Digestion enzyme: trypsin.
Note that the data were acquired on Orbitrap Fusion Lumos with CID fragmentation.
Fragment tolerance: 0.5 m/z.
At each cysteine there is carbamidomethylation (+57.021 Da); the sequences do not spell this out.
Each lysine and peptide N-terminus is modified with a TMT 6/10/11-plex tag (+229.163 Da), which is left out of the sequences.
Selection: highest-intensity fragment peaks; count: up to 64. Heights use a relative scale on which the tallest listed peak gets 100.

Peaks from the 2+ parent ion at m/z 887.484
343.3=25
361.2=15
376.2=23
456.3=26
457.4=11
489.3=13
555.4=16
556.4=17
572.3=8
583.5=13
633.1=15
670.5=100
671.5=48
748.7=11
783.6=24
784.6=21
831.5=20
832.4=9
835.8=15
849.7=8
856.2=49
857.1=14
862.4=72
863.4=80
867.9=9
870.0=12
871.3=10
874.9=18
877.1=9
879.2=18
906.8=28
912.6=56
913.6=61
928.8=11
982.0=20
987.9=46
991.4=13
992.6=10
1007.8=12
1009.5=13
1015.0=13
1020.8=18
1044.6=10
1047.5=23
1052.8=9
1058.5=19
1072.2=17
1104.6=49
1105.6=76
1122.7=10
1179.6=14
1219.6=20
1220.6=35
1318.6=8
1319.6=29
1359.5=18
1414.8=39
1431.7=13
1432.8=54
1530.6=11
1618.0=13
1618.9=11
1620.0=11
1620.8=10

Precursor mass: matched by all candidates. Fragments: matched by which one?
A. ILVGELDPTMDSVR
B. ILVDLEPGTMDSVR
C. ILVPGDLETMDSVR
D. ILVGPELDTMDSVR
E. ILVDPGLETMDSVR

B, i.e. ILVDLEPGTMDSVR. The counts of b and y ions that match are 7 for A, 14 for B, 8 for C, 7 for D and 10 for E.

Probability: 99%
Peak assignments:
| m/z | ion |
|---|---|
| 343.3 | b1 |
| 361.2 | y3 |
| 456.3 | b2 |
| 457.4 | b2 13C |
| 555.4 | b3 |
| 670.5 | b4 |
| 671.5 | b4 13C |
| 783.6 | b5 |
| 862.4 | y8 |
| 912.6 | b6 |
| 991.4 | y9 |
| 992.6 | y9 13C |
| 1104.6 | y10 |
| 1219.6 | y11 |
| 1318.6 | y12 |
| 1431.7 | y13 |